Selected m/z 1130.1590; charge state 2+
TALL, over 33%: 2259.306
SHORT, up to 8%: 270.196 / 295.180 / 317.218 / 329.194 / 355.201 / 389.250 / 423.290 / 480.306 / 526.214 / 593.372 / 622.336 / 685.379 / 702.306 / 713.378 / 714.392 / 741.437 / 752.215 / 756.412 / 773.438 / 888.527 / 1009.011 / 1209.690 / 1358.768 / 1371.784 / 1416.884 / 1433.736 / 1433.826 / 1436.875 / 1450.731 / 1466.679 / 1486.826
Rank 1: ALGIETRPVILGPVSYLYLGK (90%)
Calculated mass: 2258.3038 Da
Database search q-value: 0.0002
Observed mass: 2258.303 Da
Order not shown by the fragments: A1-E5, T6-R7, P8-I10, L11-V14, S15-Y16, L17-Y18, L19-K21
Fragment assignments: 317.218 = y3+, 593.372 = y5+, 741.437 = b7+, 888.527 = y16++, 1209.690 = y11+, 1416.884 = b14+

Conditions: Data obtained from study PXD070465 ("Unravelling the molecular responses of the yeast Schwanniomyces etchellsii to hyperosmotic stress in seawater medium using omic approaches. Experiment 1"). Sample details: organism: Schwanniomyces etchellsii; strain: CECT 11406; material: yeast cells. Digestion of the proteins employed trypsin. Instrument of acquisition: TripleTOF 6600+.